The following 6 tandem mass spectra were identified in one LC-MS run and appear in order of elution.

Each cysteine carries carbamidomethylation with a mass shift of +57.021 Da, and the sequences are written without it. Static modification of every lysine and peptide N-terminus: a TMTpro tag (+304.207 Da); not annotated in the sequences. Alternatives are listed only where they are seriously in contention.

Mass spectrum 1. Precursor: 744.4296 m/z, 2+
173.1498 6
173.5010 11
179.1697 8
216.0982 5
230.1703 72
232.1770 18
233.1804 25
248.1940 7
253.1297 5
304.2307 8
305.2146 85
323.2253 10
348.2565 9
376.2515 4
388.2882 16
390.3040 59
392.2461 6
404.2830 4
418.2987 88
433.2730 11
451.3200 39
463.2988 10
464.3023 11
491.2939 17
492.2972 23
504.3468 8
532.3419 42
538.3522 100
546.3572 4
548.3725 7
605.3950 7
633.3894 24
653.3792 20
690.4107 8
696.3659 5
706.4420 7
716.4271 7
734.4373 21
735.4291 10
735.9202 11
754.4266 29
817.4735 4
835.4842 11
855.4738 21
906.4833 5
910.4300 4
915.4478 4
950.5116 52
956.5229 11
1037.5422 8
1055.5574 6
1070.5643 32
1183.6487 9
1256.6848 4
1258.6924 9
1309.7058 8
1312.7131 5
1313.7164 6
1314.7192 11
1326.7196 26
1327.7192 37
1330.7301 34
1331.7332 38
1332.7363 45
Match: INTTTDSK, 0.99
Mods: only the fixed ones
Calculated mass: 1486.8488 Da
Precursor error: -2.8 ppm
Species: Rattus norvegicus
Stretches of unproven order: none
Explained peaks:
216.0982: int(NT)
305.2146: cleaved tag
390.3040: a1
418.2987: b1
451.3200: y1
504.3468: a2
532.3419: b2
538.3522: y2
605.3950: a3
633.3894: b3
653.3792: y3
706.4420: a4
716.4271: b4-18
734.4373: b4
735.4291: precursor-18^2
735.9202: precursor-17^2
754.4266: y4
817.4735: b5-18
835.4842: b5
855.4738: y5
950.5116: b6
956.5229: y6
1037.5422: b7
1070.5643: y7

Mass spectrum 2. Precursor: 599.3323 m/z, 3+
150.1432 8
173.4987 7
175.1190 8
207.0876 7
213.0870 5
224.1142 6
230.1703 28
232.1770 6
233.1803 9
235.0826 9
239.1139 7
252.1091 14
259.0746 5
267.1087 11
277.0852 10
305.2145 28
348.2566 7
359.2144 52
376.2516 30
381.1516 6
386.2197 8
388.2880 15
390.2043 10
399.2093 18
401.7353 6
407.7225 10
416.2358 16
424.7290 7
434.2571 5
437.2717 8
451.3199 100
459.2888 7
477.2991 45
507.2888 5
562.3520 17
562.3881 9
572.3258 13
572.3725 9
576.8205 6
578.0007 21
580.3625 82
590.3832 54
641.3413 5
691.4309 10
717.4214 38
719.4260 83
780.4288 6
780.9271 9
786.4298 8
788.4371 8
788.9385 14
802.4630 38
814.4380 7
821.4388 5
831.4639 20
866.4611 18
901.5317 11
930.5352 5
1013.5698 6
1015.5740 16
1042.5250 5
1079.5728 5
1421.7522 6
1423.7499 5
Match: ATLEM[Oxidation]VNHEK, 0.99
Mods: oxidation on M5
Calculated mass: 1794.9795 Da
Precursor error: -2.5 ppm
Species: Rattus norvegicus
Stretches of unproven order: none
Explained peaks:
224.1142: int(NH-28)
239.1139: int(HE-28)
252.1091: int(NH)
259.0746: int(EM[Oxidation]-18)
267.1087: int(HE)
277.0852: int(EM[Oxidation])
305.2145: cleaved tag
348.2566: a1
359.2144: y3^2
376.2516: b1
381.1516: int(NHE)
407.7225: y4-17^2
416.2358: y4^2
451.3199: y1
459.2888: b2-18
477.2991: b2
562.3520: y2-18
562.3881: a3
572.3725: b3-18
578.0007: precursor-64^3
580.3625: y2
590.3832: b3
691.4309: a4
717.4214: y3
719.4260: b4
802.4630: b5-64
814.4380: y4-17
831.4639: y4
866.4611: b5
901.5317: b6-64
930.5352: y5
1013.5698: y6-64
1015.5740: b7-64
1079.5728: b7

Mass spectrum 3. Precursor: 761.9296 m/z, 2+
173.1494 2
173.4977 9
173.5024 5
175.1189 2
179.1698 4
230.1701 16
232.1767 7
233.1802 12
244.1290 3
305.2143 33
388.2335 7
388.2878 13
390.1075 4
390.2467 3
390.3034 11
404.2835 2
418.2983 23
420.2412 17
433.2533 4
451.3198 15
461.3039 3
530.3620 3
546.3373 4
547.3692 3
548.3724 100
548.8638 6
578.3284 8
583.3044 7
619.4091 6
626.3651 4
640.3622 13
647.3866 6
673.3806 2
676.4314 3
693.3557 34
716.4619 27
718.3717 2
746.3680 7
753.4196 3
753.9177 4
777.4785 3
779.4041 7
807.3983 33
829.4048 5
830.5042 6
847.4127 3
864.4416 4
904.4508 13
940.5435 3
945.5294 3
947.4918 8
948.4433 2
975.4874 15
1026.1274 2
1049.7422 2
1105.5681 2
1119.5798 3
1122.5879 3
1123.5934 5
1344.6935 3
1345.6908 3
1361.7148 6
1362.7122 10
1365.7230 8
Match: LCDNPAPK, 0.99
Mods: only the fixed ones
Calculated mass: 1521.8470 Da
Precursor error: -1.6 ppm
Species: Rattus norvegicus
Stretches of unproven order: none
Explained peaks:
305.2143: cleaved tag
390.1075: int(CDN)
390.3034: a1
418.2983: b1
451.3198: y1
530.3620: y2-18
548.3724: y2
578.3284: b2
619.4091: y3
693.3557: b3
716.4619: y4
753.4196: precursor-17^2
753.9177: precursor-17^2 iso1
779.4041: a4
807.3983: b4
830.5042: y5
904.4508: b5
945.5294: y6
947.4918: a6
975.4874: b6
1105.5681: y7

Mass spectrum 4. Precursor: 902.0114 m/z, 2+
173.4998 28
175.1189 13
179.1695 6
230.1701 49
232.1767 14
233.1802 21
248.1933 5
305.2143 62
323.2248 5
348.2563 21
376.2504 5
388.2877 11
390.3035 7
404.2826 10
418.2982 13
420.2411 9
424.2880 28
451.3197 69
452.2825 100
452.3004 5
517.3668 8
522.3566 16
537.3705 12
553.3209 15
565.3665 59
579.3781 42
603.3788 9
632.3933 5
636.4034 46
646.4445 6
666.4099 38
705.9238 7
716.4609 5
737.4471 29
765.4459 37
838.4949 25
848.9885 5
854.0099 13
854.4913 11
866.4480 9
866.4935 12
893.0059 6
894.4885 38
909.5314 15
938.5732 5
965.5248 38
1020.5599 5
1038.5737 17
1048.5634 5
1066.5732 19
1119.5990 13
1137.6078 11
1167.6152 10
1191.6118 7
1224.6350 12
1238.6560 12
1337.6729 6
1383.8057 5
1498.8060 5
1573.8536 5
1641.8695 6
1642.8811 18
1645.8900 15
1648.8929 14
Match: FIAEEATASGAK, 0.99
Mods: only the fixed ones
Calculated mass: 1802.0071 Da
Precursor error: +0.6 ppm
Species: Rattus norvegicus
Stretches of unproven order: none
Explained peaks:
305.2143: cleaved tag
424.2880: a1
451.3197: y1
452.2825: b1
522.3566: y2
537.3705: a2
565.3665: b2
579.3781: y3
636.4034: b3
666.4099: y4
737.4471: y5
765.4459: b4
838.4949: y6
866.4935: a5
893.0059: precursor-18^2
894.4885: b5
909.5314: y7
965.5248: b6
1020.5599: y8-18
1038.5737: y8
1048.5634: b7-18
1066.5732: b7
1119.5990: b8-18
1137.6078: b8
1167.6152: y9
1224.6350: b9
1238.6560: y10

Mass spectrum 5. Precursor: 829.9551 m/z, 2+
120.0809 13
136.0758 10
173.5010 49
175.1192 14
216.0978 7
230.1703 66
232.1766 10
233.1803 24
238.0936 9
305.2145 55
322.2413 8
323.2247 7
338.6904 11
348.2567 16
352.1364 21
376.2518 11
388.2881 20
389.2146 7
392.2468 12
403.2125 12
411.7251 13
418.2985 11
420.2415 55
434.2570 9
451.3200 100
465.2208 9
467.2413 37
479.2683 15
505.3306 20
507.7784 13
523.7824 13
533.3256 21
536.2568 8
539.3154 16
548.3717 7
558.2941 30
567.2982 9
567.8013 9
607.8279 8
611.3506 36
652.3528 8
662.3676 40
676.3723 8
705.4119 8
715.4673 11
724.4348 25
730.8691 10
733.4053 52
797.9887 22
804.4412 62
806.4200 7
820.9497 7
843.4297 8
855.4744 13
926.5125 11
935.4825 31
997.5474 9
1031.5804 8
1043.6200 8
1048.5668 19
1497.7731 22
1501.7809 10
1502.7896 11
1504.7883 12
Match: DLEAAMLCK, 0.99
Mods: only the fixed ones
Calculated mass: 1657.9028 Da
Precursor error: -4.3 ppm
Stretches of unproven order: none
Explained peaks:
305.2145: cleaved tag
392.2468: a1
420.2415: b1
451.3200: y1
505.3306: a2
533.3256: b2
611.3506: y2
662.3676: b3
705.4119: a4
724.4348: y3
733.4053: b4
804.4412: b5
820.9497: precursor-18^2
855.4744: y4
926.5125: y5
935.4825: b6
997.5474: y6
1048.5668: b7

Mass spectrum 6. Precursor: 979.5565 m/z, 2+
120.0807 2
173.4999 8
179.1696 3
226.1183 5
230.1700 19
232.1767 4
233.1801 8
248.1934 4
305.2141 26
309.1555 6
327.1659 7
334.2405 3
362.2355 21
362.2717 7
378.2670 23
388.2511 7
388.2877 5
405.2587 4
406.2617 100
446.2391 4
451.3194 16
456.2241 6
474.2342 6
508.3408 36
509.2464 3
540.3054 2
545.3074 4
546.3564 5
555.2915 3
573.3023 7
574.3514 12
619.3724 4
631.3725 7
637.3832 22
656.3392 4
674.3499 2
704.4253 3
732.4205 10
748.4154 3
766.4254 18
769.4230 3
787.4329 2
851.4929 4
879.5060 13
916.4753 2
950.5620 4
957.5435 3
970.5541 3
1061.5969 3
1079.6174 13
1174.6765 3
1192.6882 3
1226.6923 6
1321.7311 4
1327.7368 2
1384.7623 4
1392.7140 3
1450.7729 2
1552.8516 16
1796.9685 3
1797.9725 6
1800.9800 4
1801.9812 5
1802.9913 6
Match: TPAGTFVTLEEGK, 0.99
Mods: only the fixed ones
Calculated mass: 1957.1017 Da
Precursor error: -1.7 ppm
Species: Rattus norvegicus
Stretches of unproven order: P2-A3, F6-L9
Explained peaks:
120.0807: imm. F
226.1183: int(PAG)
305.2141: cleaved tag
327.1659: int(PAGT)
378.2670: a1
406.2617: b1
451.3194: y1
474.2342: int(PAGTF)
508.3408: y2
546.3564: a3
573.3023: int(PAGTFV)
574.3514: b3
619.3724: y3-18
631.3725: b4
637.3832: y3
704.4253: a5
732.4205: b5
748.4154: y4-18
766.4254: y4
970.5541: precursor-18^2
1061.5969: b8-18
1174.6765: b9-18
1192.6882: b9
1226.6923: y8
1321.7311: b10
1327.7368: y9
1384.7623: y10
1450.7729: b11
1552.8516: y12

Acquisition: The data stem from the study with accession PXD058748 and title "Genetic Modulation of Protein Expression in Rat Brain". The sample is from Rattus norvegicus. Conditions of this sample: material: whole brain. Protein cleavage by trypsin. The spectra come from Orbitrap Fusion, and fragmentation was by HCD.